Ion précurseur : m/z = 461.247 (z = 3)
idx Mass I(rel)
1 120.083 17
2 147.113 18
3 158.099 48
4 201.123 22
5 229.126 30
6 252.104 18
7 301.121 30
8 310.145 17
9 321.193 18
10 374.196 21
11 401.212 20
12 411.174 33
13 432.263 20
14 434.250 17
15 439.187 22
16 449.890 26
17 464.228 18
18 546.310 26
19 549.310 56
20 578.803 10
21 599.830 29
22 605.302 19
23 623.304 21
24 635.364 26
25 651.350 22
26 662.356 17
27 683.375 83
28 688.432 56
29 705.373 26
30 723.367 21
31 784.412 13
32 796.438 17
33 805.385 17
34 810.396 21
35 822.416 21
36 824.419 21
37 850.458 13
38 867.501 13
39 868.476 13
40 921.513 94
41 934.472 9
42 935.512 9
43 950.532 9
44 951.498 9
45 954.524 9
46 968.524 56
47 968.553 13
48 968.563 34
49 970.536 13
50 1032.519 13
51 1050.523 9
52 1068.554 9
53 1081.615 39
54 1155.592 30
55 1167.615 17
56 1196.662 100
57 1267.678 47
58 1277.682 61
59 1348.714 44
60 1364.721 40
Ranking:
1. NADLTAIHNWVK: 99%
Molecular formula: C62H96N18O18; Theoretical neutral mass: 1380.7150 Da; Bond coverage: 10 of 11; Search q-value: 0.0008
Peak assignments: 147.113 = y1; 432.263 = y3; 546.310 = y4; 683.375 = y5; 796.438 = y6; 434.250 = y7++; 968.524 = y8; 1081.615 = y9; 1196.662 = y10; 1267.678 = y11; 850.458 = y7-NH3; 950.532 = y8-H2O; 951.498 = y8-NH3

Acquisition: Sampled organism(s): Schistosoma haematobium. Sample details: strain: Egyptian strain. Peptides were produced with trypsin as the protease. The instrument was TripleTOF 5600.